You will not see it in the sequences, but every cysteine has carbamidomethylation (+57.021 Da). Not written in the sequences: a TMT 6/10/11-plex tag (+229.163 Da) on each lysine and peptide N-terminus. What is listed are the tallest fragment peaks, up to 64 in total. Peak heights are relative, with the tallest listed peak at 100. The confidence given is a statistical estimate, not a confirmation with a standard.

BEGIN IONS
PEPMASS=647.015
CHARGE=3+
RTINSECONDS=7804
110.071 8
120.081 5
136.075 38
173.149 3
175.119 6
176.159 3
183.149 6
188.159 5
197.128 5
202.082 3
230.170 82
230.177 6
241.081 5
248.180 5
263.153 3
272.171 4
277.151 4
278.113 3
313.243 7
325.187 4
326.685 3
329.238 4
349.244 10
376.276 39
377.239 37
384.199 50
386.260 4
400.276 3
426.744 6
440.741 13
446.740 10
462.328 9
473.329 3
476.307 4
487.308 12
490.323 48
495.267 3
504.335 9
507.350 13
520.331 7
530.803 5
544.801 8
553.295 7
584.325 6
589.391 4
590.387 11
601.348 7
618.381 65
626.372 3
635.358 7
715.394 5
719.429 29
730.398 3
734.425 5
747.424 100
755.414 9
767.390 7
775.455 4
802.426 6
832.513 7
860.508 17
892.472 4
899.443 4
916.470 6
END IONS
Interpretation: FLQEIYNSNN[Ammonia-loss]QK (confidence 70%); else none of these (confidence 30%)
Precursor neutral mass: 1938.023 Da
Assigned peaks:
| m/z | ion |
|---|---|
| 376.276 | y1 |
| 504.335 | y2 |
| 601.348 | y3 |
| 715.394 | y4 |
| 802.426 | y5 |
| 916.470 | y6 |
| 377.239 | b1 |
| 490.323 | b2 |
| 618.381 | b3 |
| 747.424 | b4 |
| 860.508 | b5 |
| 487.308 | y2-NH3 |
| 584.325 | y3-NH3 |
| 899.443 | y6-NH3 |
| 730.398 | b4-NH3 |
| 349.244 | a1 |
| 462.328 | a2 |
| 590.387 | a3 |
| 719.429 | a4 |
| 832.513 | a5 |
| 202.082 | int NS |
| 278.113 | int YN |
| 120.081 | F immonium |
| 136.075 | Y immonium |
| 230.170 | whole tag |

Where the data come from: The sample under study is from Sus scrofa domesticus. Sample details: material: lung tissue; tmt mix: control and hydrogen sulfide inhalation lung samples; fraction: fraction 4. Protein cleavage by trypsin. Acquisition details: instrument Orbitrap Fusion Lumos, fragmentation HCD.